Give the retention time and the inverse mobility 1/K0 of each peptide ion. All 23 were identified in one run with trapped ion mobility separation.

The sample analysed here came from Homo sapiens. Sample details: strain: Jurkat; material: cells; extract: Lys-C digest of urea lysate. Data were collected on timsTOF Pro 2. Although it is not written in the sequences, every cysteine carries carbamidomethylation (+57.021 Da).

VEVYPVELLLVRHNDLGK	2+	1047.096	40.7	1.229
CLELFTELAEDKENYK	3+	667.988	38.9	0.914
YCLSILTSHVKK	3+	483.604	28.6	0.746
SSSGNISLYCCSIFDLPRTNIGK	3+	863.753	40.2	0.993
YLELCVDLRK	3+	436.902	32.5	0.728
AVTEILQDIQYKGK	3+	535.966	34.0	0.793
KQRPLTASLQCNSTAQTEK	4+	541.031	19.2	0.841
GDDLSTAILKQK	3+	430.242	27.6	0.747
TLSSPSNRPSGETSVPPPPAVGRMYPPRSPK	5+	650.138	26.5	0.922
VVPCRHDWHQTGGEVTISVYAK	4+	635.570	26.4	0.882
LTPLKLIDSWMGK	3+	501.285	44.9	0.786
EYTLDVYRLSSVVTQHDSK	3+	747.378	36.4	0.974
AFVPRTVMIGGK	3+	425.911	29.1	0.730
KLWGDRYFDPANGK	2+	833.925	28.6	1.035
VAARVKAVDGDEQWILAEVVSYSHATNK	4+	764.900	40.3	0.994
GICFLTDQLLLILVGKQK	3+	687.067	54.3	0.931
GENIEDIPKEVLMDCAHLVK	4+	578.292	40.2	0.854
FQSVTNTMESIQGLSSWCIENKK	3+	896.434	40.2	1.094
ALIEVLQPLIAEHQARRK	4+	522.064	35.6	0.778
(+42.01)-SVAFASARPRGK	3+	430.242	23.1	0.712
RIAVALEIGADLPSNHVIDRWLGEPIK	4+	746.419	42.5	0.979
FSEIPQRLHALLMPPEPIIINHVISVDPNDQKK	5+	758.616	41.8	1.005
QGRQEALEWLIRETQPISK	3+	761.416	38.2	0.994